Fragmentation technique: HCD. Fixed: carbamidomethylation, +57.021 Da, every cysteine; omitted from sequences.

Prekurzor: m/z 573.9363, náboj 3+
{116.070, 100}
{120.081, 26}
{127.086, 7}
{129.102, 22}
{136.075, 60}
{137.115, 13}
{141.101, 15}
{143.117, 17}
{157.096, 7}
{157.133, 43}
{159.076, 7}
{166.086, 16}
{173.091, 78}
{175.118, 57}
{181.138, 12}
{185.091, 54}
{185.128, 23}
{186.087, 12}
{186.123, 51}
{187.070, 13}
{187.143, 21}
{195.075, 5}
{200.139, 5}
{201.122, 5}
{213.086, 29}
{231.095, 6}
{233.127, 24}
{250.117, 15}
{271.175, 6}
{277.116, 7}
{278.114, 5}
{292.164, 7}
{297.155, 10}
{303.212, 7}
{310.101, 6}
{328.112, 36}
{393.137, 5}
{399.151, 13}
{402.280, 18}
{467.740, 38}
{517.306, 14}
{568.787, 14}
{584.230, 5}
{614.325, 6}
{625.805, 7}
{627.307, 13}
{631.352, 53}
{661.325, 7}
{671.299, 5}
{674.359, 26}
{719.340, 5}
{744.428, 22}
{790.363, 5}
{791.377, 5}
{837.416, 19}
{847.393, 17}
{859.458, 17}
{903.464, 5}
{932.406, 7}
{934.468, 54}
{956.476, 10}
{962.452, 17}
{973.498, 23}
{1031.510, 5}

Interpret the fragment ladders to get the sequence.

For the precursor at m/z 573.9363 in charge state 3+, the neutral mass is 1718.787 Da.

y series, read from the C-terminus, beginning at water plus a proton (19.018):
y1 175.118: +156.100 = R
y2 303.212: +128.094 = K
y3 402.280: +99.068 = V
y4 517.306: +115.026 = D
y5 631.352: +114.046 = N
y6 744.428: +113.076 = L/I
y7 859.458: +115.030 = D
y8 973.498: +114.040 = N
The last y ion falls 746.30 short of MH+, which corresponds to a gap (residues unknown)

b ions: N-terminus first, starting mass one proton (1.007):
b2 213.086: +212.079 = a mass that would fit D + P
b3 328.112: +115.026 = D
b4 399.151: +71.039 = A
b6 584.230: +185.079 = a mass that would fit A + N, or G + Q

Between the cleavages of b 584.230 and y 973.498, by the precursor mass: 163.07 = Y

So far the sequence reads [212.079]DA[185.079]YNDLNDVKR, with masses in place of the unread parts. L stands for leucine or isoleucine, which have the same mass.

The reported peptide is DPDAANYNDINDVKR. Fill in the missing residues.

DP weighs 212.080, for the gap of 212.079.
AN weighs 185.080, for the gap of 185.079.
Its calculated mass is 1718.786 Da, and the precursor gives 1718.787.

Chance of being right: 99%
Labelled peaks: 136.075: immonium Y, 175.118: y1, 185.091: a2, 195.075: b2-H2O, 213.086: b2, 303.212: y2, 310.101: b3-H2O, 328.112: b3, 393.137: int. YND, 399.151: b4, 402.280: y3, 517.306: y4, 568.787: y9++, 584.230: b6, 614.325: y5-NH3, 625.805: y10++, 631.352: y5, 661.325: y11++, 744.428: y6, 859.458: y7, 956.476: y8-NH3, 973.498: y8